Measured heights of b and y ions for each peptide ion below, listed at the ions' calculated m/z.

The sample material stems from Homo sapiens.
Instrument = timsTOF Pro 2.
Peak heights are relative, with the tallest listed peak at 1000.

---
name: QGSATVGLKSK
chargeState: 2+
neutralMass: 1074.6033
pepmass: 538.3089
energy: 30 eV
peaks:
- [234.145, 1000, "y2"]
- [362.240, 840, "y3"]
- [532.345, 940, "y5"]
- [631.414, 930, "y6"]
- [732.461, 850, "y7"]
- [803.499, 800, "y8"]
- [842.473, 90, "b9"]
- [890.531, 930, "y9"]
- [947.552, 610, "y10"]

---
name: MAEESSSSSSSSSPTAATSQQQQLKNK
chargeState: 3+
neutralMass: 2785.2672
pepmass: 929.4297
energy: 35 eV
peaks:
- [332.127, 558, "b3"]
- [461.170, 594, "b4"]
- [548.202, 609, "b5"]
- [601.828, 942, "y10^2"]
- [635.234, 304, "b6"]
- [722.266, 507, "b7"]
- [771.915, 486, "y14^2"]
- [896.330, 515, "b9"]
- [945.979, 928, "y18^2"]
- [983.362, 551, "b10"]
- [989.495, 630, "y19^2"]
- [1033.011, 254, "y20^2"]
- [1070.394, 580, "b11"]
- [1076.527, 1000, "y21^2"]
- [1120.043, 812, "y22^2"]
- [1163.559, 761, "y23^2"]
- [1228.081, 891, "y24^2"]
- [1292.602, 710, "y25^2"]
- [1513.596, 65, "b16"]

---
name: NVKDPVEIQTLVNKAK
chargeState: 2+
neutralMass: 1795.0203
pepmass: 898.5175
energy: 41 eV
peaks:
- [457.241, 1000, "b4"]
- [653.362, 941, "b6"]
- [895.488, 652, "b8"]
- [901.547, 627, "y8"]
- [1014.631, 602, "y9"]
- [1336.747, 661, "b12"]
- [1339.794, 661, "y12"]
- [1454.821, 229, "y13"]

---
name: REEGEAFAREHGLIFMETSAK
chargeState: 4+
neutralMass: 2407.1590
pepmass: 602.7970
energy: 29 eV
peaks:
- [406.230, 486, "y4"]
- [407.194, 358, "y7^2"]
- [463.736, 342, "y8^2"]
- [472.215, 119, "b4"]
- [535.272, 378, "y5"]
- [588.276, 242, "b10^2"]
- [601.258, 258, "b5"]
- [656.805, 261, "b11^2"]
- [666.313, 467, "y6"]
- [672.295, 161, "b6"]
- [685.316, 414, "b12^2"]
- [741.858, 475, "b13^2"]
- [795.409, 214, "y14^2"]
- [798.400, 736, "b14^2"]
- [813.381, 1000, "y7"]
- [819.363, 217, "b7"]
- [868.943, 217, "y15^2"]
- [871.934, 322, "b15^2"]
- [890.400, 322, "b8"]
- [926.465, 278, "y8"]
- [937.454, 378, "b16^2"]
- [1039.549, 117, "y9"]
- [1096.571, 233, "y10"]

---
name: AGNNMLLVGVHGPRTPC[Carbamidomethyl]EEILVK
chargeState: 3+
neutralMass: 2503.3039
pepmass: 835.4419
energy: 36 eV
peaks:
- [359.265, 689, "y3"]
- [488.192, 453, "b5"]
- [494.263, 602, "y8^2"]
- [601.276, 338, "b6"]
- [671.363, 635, "y11^2"]
- [699.874, 764, "y12^2"]
- [714.360, 736, "b7"]
- [759.404, 872, "b15^2"]
- [768.404, 541, "y13^2"]
- [813.429, 392, "b8"]
- [817.938, 588, "y14^2"]
- [846.448, 439, "y15^2"]
- [870.450, 277, "b9"]
- [887.946, 716, "b17^2"]
- [895.983, 797, "y16^2"]
- [952.525, 824, "y17^2"]
- [987.518, 128, "y8"]
- [1009.067, 919, "y18^2"]
- [1074.587, 669, "y19^2"]
- [1130.072, 561, "b21^2"]
- [1131.609, 270, "y20^2"]
- [1179.606, 534, "b22^2"]
- [1188.630, 1000, "y21^2"]
- [1217.141, 74, "y22^2"]
- [1341.719, 385, "y11"]

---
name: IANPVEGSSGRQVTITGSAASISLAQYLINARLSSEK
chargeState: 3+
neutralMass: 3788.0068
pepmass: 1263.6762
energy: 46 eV
peaks:
- [450.219, 920, "y4"]
- [647.362, 1000, "y11^2"]
- [790.442, 469, "y7"]
- [904.485, 549, "y8"]
- [1017.569, 761, "y9"]
- [1248.656, 646, "b26^2"]
- [1293.716, 195, "y11"]
- [1509.802, 416, "b15"]
- [1692.928, 354, "y15"]

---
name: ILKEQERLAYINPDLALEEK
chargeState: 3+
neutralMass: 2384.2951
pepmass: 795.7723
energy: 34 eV
peaks:
- [457.745, 490, "y8^2"]
- [484.313, 462, "b4"]
- [514.767, 890, "y9^2"]
- [518.282, 642, "y4"]
- [541.322, 938, "b9^2"]
- [589.319, 145, "y5"]
- [622.854, 917, "b10^2"]
- [679.396, 1000, "b11^2"]
- [702.403, 262, "y6"]
- [736.417, 890, "b12^2"]
- [741.414, 572, "b6"]
- [817.430, 427, "y7"]
- [822.951, 634, "y14^2"]
- [914.483, 828, "y8"]
- [991.060, 593, "b17^2"]
- [1016.023, 993, "y17^2"]
- [1028.526, 642, "y9"]
- [1080.071, 455, "y18^2"]
- [1120.102, 552, "b19^2"]
- [1136.613, 517, "y19^2"]
- [1471.827, 538, "b12"]

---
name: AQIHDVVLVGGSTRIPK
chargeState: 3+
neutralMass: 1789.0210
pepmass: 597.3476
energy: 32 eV
peaks:
- [244.166, 1000, "y2"]
- [307.703, 736, "y5^2"]
- [408.240, 785, "y8^2"]
- [565.273, 675, "b5"]
- [664.341, 638, "b6"]
- [739.428, 736, "y14^2"]
- [758.452, 270, "y7"]
- [763.410, 325, "b7"]
- [815.473, 564, "y8"]
- [876.494, 423, "b8"]
- [914.542, 405, "y9"]

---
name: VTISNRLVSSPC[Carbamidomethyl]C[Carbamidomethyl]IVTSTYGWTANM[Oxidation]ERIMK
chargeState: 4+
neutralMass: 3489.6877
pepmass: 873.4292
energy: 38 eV
peaks:
- [392.737, 422, "b7^2"]
- [485.788, 163, "b9^2"]
- [577.830, 419, "b11^2"]
- [657.845, 430, "b12^2"]
- [671.383, 248, "b6"]
- [737.861, 1000, "b13^2"]
- [758.358, 302, "y12^2"]
- [784.468, 384, "b7"]
- [808.882, 252, "y13^2"]
- [852.398, 322, "y14^2"]
- [883.536, 535, "b8"]
- [902.921, 709, "y15^2"]
- [952.456, 469, "y16^2"]
- [970.568, 349, "b9"]
- [1008.998, 411, "y17^2"]
- [1057.600, 360, "b10"]
- [1070.032, 233, "b19^2"]
- [1089.013, 240, "y18^2"]
- [1098.543, 709, "b20^2"]
- [1169.028, 283, "y19^2"]
- [1217.555, 372, "y20^2"]
- [1261.071, 407, "y21^2"]

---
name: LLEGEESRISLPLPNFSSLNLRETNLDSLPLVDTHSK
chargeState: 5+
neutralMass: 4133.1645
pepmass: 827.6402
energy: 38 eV
peaks:
- [227.175, 126, "b2"]
- [356.218, 200, "b3"]
- [371.204, 205, "y3"]
- [448.745, 1000, "y8^2"]
- [457.733, 204, "b8^2"]
- [472.251, 101, "y4"]
- [505.287, 149, "y9^2"]
- [514.275, 134, "b9^2"]
- [542.282, 159, "b5"]
- [548.803, 31, "y10^2"]
- [557.791, 135, "b10^2"]
- [587.278, 96, "y5"]
- [606.317, 153, "y11^2"]
- [614.333, 204, "b11^2"]
- [662.859, 213, "y12^2"]
- [671.325, 97, "b6"]
- [686.347, 167, "y6"]
- [719.401, 201, "b13^2"]
- [719.880, 166, "y13^2"]
- [758.357, 37, "b7"]
- [767.927, 71, "b14^2"]
- [770.404, 172, "y14^2"]
- [799.431, 189, "y7"]
- [824.949, 142, "b15^2"]
- [896.484, 873, "y8"]
- [898.483, 200, "b16^2"]
- [912.976, 108, "y16^2"]
- [914.458, 83, "b8"]
- [969.518, 159, "y17^2"]
- [985.515, 153, "b18^2"]
- [1009.568, 85, "y9"]
- [1026.540, 170, "y18^2"]
- [1027.542, 74, "b9"]
- [1042.057, 115, "b19^2"]
- [1096.600, 97, "y10"]
- [1099.079, 122, "b20^2"]
- [1114.574, 122, "b10"]
- [1126.598, 64, "y20^2"]
- [1155.621, 141, "b21^2"]
- [1170.114, 209, "y21^2"]
- [1211.627, 90, "y11"]
- [1227.658, 223, "b11"]
- [1243.648, 103, "y22^2"]
- [1300.669, 114, "y23^2"]
- [1324.711, 104, "y12"]
- [1348.716, 112, "b24^2"]
- [1349.196, 250, "y24^2"]
- [1437.795, 228, "b13"]
- [1438.754, 12, "y13"]
- [1563.309, 96, "b28^2"]